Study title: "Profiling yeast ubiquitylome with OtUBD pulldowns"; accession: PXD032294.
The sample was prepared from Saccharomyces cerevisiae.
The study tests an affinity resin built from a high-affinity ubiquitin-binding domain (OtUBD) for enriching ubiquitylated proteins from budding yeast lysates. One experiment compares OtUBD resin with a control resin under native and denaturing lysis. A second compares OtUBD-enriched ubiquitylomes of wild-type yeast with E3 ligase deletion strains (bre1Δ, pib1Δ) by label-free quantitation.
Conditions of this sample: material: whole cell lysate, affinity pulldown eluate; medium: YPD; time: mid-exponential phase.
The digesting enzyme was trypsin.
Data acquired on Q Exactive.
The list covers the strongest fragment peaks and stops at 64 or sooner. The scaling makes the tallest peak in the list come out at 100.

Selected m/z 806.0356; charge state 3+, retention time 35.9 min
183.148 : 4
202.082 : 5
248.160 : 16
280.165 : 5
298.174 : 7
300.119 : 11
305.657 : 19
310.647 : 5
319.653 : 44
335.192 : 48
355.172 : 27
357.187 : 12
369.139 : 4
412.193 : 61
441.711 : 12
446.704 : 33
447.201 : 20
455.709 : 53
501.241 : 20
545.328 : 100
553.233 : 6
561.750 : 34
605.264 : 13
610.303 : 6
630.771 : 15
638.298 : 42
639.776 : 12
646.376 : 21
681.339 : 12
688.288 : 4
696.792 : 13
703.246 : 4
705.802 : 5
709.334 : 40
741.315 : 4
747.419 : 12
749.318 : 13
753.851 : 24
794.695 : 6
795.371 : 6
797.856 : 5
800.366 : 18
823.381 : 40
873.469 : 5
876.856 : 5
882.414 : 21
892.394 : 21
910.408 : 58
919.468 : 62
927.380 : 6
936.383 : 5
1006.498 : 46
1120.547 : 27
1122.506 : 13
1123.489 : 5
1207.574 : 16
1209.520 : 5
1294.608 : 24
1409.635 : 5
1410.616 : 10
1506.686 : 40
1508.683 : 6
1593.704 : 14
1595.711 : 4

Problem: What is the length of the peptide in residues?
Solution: It has 24 residues.

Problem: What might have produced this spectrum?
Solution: RAEGSHANSPDSSNSN[Deamidated]GTTPISTK (prob. 90%)

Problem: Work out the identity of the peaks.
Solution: 248.160 -> y2 +TK | 335.192 -> y3 +S | 545.328 -> y5 +PI | 646.376 -> y6 +T | 747.419 -> y7 +T | 919.468 -> y9 +N[Deamidated]G | 1006.498 -> y10 +S | 1120.547 -> y11 +N | 1207.574 -> y12 +S | 1294.608 -> y13 +S | 1409.635 -> y14 +D | 1506.686 -> y15 +P | 753.851 -> y15^2+ | 1593.704 -> y16 +S | 357.187 -> b3 +RAE | 501.241 -> b5 +GS | 638.298 -> b6 +H | 319.653 -> b6^2+ | 709.334 -> b7 +A | 355.172 -> b7^2+ | 823.381 -> b8 +N | 412.193 -> b8^2+ | 910.408 -> b9 +S | 455.709 -> b9^2+ | 561.750 -> b11^2+ +PD | 1209.520 -> b12 +S | 605.264 -> b12^2+ | 705.802 -> b14^2+ +SN | 749.318 -> b15^2+ +S | 936.383 -> b19^2+ | 310.647 -> b6-H2O^2+ | 892.394 -> b9-H2O | 446.704 -> b9-H2O^2+ | 447.201 -> b9-NH3^2+ | 553.233 -> b11-NH3^2+ | 639.776 -> b13-H2O^2+ | 696.792 -> b14-H2O^2+ | 876.856 -> b18-H2O^2+ | 927.380 -> b19-H2O^2+ | 610.303 -> a6 | 681.339 -> a7 | 882.414 -> a9 | 800.366 -> precursor-NH3^3+ | 202.082 -> int(NS) | 280.165 -> int(PIS-H2O) | 298.174 -> int(PIS) | 300.119 -> int(SPD)

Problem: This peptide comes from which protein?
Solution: High-affinity glutamine permease (GNP1, P48813), residues 86 to 109.

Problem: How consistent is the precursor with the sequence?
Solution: The calculated m/z comes out at 806.0372, for an error of -2.0 ppm.

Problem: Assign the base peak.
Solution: For m/z 545.328, the assignment is y5: the last 5 residues (PISTK), charge 1+.